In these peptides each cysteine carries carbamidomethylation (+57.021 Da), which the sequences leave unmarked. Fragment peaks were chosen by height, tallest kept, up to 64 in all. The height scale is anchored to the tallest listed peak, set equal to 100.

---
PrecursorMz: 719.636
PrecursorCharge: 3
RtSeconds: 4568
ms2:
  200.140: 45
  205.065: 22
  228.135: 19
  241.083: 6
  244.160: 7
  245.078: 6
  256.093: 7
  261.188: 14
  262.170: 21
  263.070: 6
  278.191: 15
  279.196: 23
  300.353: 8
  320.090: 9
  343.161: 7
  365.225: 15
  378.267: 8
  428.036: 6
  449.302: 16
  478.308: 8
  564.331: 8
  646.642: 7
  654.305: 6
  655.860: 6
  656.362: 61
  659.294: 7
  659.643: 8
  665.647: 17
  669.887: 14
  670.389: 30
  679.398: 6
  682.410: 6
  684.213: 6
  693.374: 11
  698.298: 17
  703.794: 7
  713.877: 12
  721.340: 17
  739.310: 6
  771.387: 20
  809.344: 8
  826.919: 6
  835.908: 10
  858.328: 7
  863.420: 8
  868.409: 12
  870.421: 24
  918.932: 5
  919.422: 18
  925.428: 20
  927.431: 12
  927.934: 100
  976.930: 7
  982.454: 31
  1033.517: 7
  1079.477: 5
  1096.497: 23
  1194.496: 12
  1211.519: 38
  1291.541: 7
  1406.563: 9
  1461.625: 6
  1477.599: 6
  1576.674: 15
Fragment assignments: y2 at 279.196; y3 at 378.267; y4 at 449.302; y5 at 564.331; y6 at 693.374; y11²⁺ at 656.362; y12²⁺ at 713.877; y13²⁺ at 771.387; y14²⁺ at 835.908; y15²⁺ at 919.422; y16²⁺ at 976.930; b2 at 205.065; b3 at 320.090; y2-H2O at 261.188; y2-NH3 at 262.170; y14-H2O²⁺ at 826.919; y15-H3PO4²⁺ at 870.421; y16-H3PO4²⁺ at 927.934; b3-CH4SO at 256.093; VQ-CO internal at 200.140; VQ internal at 228.135; ED internal at 245.078; M(+15.99)D internal at 263.070
Rank 1: GM(+15.99)DS(+79.97)EDDLR(+6.02)DEVEDAVQK(+4.03) (secure)
Modifications: oxidation on M2, phosphorylation on S4, a heavy SILAC label on R9 and a SILAC label on K18 | Chemical formula: C75[13C]6H128[2H]4N23O41PS | Calculated monoisotopic mass: 2155.8862 Da | Bond coverage: 11 of 17 | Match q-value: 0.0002 | From protein: OTU domain-containing protein 3 (OTUD3, Q5T2D3) | Location: 221-238 | Species: Homo sapiens | Observed mass: 2155.886 Da

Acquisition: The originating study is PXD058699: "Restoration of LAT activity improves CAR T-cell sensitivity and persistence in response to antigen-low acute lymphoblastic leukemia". Derived from Homo sapiens. Sample conditions: strain: Jurkat (CD22BBz CAR clone) co-incubated with NALM6; material: cells; time: 15 min co-incubation; extract: phosphopeptides (TiO2 and Fe-NTA enrichment); fraction: high pH fraction 6. Protein cleavage by trypsin. Mass spectrometer Q Exactive HF-X, fragmentation HCD.